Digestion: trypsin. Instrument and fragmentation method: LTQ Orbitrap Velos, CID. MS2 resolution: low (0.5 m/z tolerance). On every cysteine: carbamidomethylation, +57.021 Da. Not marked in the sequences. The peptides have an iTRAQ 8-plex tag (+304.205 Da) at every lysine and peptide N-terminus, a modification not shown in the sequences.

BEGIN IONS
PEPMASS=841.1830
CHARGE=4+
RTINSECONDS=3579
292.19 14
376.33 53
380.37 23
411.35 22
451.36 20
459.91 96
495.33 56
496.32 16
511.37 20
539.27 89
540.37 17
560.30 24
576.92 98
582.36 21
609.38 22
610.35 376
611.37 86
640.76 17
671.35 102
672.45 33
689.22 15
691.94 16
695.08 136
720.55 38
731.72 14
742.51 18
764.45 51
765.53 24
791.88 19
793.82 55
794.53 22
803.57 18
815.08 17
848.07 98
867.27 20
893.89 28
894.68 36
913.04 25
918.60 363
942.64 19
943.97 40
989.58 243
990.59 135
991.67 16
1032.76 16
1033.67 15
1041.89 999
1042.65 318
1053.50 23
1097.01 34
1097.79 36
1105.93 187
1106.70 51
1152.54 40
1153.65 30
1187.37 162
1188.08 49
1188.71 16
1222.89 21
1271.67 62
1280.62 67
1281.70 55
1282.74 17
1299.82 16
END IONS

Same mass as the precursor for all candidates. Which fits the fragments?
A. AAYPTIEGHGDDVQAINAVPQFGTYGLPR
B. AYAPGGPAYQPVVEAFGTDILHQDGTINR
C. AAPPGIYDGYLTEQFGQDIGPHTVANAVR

AYAPGGPAYQPVVEAFGTDILHQDGTINR (B). b and y ions that find a matching peak: 4 for A, 25 for B and 6 for C.

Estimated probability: 0.99
Annotation:
m/z 376.33: b_1
m/z 459.91: b_7^2+
m/z 539.27: b_2
m/z 540.37: b_2 13C
m/z 560.30: y_5
m/z 576.92: b_9^2+
m/z 582.36: a_3
m/z 610.35: b_3
m/z 611.37: b_3 13C
m/z 695.08: y_19^3+
m/z 720.55: y_13^2+
m/z 764.45: b_5
m/z 765.53: b_5 13C
m/z 793.82: y_14^2+
m/z 848.07: y_23^3+
m/z 893.89: y_16^2+
m/z 918.60: b_7
m/z 943.97: y_17^2+
m/z 989.58: b_8
m/z 1041.89: y_19^2+
m/z 1053.50: y_9
m/z 1105.93: y_20^2+
m/z 1152.54: b_9
m/z 1153.65: b_9 13C
m/z 1187.37: y_21^2+
m/z 1222.89: y_22^2+
m/z 1280.62: b_10